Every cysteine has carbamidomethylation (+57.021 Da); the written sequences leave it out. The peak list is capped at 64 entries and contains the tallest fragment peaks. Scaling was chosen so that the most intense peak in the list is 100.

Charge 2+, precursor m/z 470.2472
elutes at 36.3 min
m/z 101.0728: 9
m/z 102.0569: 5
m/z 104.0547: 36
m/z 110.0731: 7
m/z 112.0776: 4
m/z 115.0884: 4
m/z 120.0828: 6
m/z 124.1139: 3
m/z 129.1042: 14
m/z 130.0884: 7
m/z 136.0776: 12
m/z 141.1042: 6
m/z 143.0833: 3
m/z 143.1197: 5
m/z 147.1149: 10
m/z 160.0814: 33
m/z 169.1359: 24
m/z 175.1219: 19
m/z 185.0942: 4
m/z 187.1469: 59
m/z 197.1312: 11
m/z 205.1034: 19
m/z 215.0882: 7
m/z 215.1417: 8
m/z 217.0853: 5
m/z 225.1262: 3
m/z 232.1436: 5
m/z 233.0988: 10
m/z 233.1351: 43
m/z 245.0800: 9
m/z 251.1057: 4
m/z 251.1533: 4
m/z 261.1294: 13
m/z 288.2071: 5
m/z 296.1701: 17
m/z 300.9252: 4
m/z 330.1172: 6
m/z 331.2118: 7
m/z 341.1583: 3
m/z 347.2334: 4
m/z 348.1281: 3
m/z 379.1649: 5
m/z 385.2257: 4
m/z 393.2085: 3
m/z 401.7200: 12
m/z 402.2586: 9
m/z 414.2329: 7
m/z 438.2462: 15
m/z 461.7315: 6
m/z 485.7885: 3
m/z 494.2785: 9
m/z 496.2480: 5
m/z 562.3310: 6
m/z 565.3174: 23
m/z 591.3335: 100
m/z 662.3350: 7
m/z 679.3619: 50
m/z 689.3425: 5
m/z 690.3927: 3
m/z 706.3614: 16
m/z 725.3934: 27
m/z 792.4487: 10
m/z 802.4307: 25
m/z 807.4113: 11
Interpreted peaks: 175.12 y1; 288.21 y2; 565.32 y4; 679.36 y5; 792.45 y6; 261.13 b2; 385.23 y3-17; 662.34 y5-17; 197.13 b2-64; 233.14 a2; 438.25 precursor-64^2+; 461.73 precursor-17^2+; 104.05 immonium M; 136.08 immonium Y
Proposed peptide: M(+15.99)LNYNIR
Estimated confidence: near certain
Could also be: none found
Modifications: oxidation on M1
Elemental formula: C40H66N12O12S
Matched intensity: 31%
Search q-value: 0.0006
Source protein: Ribosome hibernation promoting factor (raiA, A0A1D2KJE2)
Protein's organism: Brochothrix thermosphacta
Measured neutral mass: 938.480 Da
Residues the ladder does not order: Y4-N5

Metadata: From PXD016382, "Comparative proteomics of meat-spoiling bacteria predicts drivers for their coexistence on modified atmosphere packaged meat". The sample: material: bacterial cells; medium: meat simulation medium; time: exponential growth phase. Cleaved with trypsin. For these measurements the instrument was Q Exactive HF-X and fragmentation was done by HCD.